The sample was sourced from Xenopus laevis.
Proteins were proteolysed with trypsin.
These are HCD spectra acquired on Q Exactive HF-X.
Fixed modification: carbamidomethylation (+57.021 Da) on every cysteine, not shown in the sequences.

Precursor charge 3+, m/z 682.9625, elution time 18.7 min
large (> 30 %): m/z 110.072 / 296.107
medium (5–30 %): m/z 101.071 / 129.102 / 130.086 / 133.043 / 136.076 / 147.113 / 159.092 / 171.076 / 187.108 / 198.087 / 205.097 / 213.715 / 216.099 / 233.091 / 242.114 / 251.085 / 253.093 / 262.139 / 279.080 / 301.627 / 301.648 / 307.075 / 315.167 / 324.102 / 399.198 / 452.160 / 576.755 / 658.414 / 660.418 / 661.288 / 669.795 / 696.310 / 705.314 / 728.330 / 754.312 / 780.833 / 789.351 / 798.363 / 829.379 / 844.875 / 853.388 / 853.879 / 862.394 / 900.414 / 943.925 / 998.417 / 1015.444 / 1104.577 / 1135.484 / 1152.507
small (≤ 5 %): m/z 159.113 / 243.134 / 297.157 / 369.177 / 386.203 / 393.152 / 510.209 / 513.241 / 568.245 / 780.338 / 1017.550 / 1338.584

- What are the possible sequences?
    CYQSVAWHDATTNNHDK (99%)

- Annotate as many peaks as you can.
  immonium Q (101.07) | immonium H (110.07) | y1-H2O+ (129.10) | y1-NH3+ (130.09) | a1+ (133.04) | immonium Y (136.08) | y1+ (147.11) | immonium W (159.09) | internal SV-CO (159.11) | internal SV (187.11) | internal QS-H2O (198.09) | internal QS (216.10) | internal HD (253.09) | y2+ (262.14) | a2+ (296.11) | internal QSV-H2O (297.16) | internal QSV (315.17) | b2+ (324.10) | internal QSVA (386.20) | y3+ (399.20) | b3+ (452.16) | internal AWHD (510.21) | y4+ (513.24) | y10-NH3++ (568.25) | y10++ (576.76) | y11-NH3++ (661.29) | y11++ (669.80) | y12-H2O++ (696.31) | y12++ (705.31) | y6+ (728.33) | y14-H2O++ (789.35) | y14++ (798.36) | y7+ (829.38) | y15-H2O++ (853.39) | y15-NH3++ (853.88) | y15++ (862.39) | y8+ (900.41) | y16++ (943.93) | y9-NH3+ (998.42) | y9+ (1015.44) | y10-NH3+ (1135.48) | y10+ (1152.51) | y11+ (1338.58)

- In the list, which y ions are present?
  y1, y2, y3, y4, y6, y7, y8, y9, y10, y11, y12, y14, y15 and y16.

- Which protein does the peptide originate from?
  Fibrillar collagen NC1 domain-containing protein (XELAEV_18038329mg, A0A974C610), residues 1914 to 1930; number of other genes with the same peptide: 1.